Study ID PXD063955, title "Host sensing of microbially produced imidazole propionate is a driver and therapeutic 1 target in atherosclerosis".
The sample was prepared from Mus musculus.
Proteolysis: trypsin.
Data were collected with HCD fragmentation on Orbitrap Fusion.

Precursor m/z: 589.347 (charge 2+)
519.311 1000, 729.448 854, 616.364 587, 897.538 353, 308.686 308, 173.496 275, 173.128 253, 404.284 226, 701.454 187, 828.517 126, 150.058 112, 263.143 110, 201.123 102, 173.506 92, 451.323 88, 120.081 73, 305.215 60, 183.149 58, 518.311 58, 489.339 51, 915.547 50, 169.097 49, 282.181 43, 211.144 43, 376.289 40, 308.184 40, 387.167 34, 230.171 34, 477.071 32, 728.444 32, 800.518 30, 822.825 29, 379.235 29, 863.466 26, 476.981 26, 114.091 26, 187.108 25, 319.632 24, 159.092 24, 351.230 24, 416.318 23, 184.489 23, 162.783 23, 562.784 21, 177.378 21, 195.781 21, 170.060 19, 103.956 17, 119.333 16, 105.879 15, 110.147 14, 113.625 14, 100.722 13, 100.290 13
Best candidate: [TMTpro]-VDPLVSLM (prob. 99%)
PTMs: a TMTpro tag on the N-terminus | Calculated mass: 1176.6749 Da | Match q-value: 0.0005 | Protein: 26S proteasome regulatory subunit 8 (Psmc5, P62196) | Taxon: Mus musculus | Specificity: one end was not made by the enzyme | Order taken from the database: none
Fragment matches:
519.311 1000 <b(2)>, 729.448 854 <b(4)>, 616.364 587 <b(3)>, 897.538 353 <b(6)-18>, 308.686 308 <unknown>, 173.496 275 <unknown>, 173.128 253 <SL-28 internal>, 404.284 226 <b(1)>, 701.454 187 <a(4)>, 828.517 126 <b(5)>, 150.058 112 <y(1)>, 263.143 110 <y(2)>, 201.123 102 <SL internal>, 173.506 92 <unknown>, 451.323 88 <unknown>, 120.081 73 <unknown>, 305.215 60 <tag ion>, 183.149 58 <PL-28 internal>, 518.311 58 <unknown>, 489.339 51 <unknown>, 915.547 50 <b(6)>, 169.097 49 <VS-18 internal>, 282.181 43 <unknown>, 211.144 43 <PL internal>, 376.289 40 <a(1)>, 308.184 40 <unknown>, 387.167 34 <unknown>, 230.171 34 <unknown>, 477.071 32 <unknown>, 728.444 32 <unknown>, 800.518 30 <a(5)>, 822.825 29 <unknown>, 379.235 29 <unknown>, 863.466 26 <unknown>, 476.981 26 <unknown>, 114.091 26 <unknown>, 187.108 25 <VS internal>, 319.632 24 <unknown>, 159.092 24 <unknown>, 351.230 24 <unknown>, 416.318 23 <unknown>, 184.489 23 <unknown>, 162.783 23 <unknown>, 562.784 21 <unknown>, 177.378 21 <unknown>, 195.781 21 <unknown>, 170.060 19 <unknown>, 103.956 17 <unknown>, 119.333 16 <unknown>, 105.879 15 <unknown>, 110.147 14 <unknown>, 113.625 14 <unknown>, 100.722 13 <unknown>, 100.290 13 <unknown>